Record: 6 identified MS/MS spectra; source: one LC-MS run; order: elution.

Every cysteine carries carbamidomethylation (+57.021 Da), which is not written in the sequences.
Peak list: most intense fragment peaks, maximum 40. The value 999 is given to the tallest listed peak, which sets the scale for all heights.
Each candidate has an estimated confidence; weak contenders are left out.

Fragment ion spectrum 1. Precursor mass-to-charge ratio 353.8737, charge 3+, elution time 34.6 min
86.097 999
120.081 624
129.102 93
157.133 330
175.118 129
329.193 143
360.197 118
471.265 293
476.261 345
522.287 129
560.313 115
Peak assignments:
- imm(L/I), 86.097
- y1+, 175.118
- y3+, 329.193
- y5+, 471.265
- b5+, 476.261
Peptide: HGPIAIAAPGR (good)

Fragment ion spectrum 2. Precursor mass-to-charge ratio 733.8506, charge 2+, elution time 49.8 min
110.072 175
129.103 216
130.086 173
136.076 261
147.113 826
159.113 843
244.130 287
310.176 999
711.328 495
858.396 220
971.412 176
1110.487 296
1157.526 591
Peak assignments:
- imm(H), 110.072
- y1-H2O+, 129.103
- y1-NH3+, 130.086
- imm(Y), 136.076
- y1+, 147.113
- a2+, 159.113
- b3+, 244.130
- y2+, 310.176
- y7+, 711.328
- y8+, 858.396
- y10+, 1110.487
- b12+, 1157.526
Peptide: SVGIDHFGASADYK (good)

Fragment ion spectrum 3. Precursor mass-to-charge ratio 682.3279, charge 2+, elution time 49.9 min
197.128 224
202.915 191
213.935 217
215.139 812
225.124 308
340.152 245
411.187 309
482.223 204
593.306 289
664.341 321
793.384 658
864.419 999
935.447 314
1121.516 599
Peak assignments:
- a2+, 215.139
- b2-H2O+, 225.124
- b3-H2O+, 340.152
- b4-H2O+, 411.187
- b5-H2O+, 482.223
- y5+, 593.306
- y6+, 664.341
- y7+, 793.384
- y8+, 864.419
- y9+, 935.447
- y11+, 1121.516
Peptide: ELDAAAEAYGTPR (firm)

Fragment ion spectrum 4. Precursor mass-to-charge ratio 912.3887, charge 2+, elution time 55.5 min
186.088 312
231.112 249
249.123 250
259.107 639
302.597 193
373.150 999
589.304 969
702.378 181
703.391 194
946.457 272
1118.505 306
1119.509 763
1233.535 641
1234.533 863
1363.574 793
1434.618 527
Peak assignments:
- internal NA, 186.088
- a2+, 249.123
- b2-H2O+, 259.107
- b3-H2O+, 373.150
- y6+, 589.304
- y9+, 946.457
- y11+, 1118.505
- y12+, 1233.535
- y12+ isotope, 1234.533
Peptide: EFNAEDGDDELGSGVNR (good)

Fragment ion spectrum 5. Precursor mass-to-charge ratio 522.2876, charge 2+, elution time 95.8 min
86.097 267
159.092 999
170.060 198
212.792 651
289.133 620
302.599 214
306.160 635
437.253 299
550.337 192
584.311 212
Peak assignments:
- imm(L/I), 86.097
- b4+, 437.253
- b5+, 550.337
Peptide: LHVSLAM[Oxidation]TR (good)

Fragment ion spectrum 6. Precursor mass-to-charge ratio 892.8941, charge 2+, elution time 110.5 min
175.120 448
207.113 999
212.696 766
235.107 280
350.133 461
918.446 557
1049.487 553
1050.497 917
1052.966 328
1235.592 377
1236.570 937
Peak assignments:
- y1+, 175.120
- a2+, 207.113
- b2+, 235.107
- b3+, 350.133
- y8+, 918.446
- y9+, 1049.487
Peptide: SFDAEWMTVEEAVDR (good)

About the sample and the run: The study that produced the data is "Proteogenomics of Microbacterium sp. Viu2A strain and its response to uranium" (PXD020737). Derived from Microbacterium sp. Sample details: strain: Viu2A. Proteolysis: trypsin. MS/MS acquired on Q Exactive HF.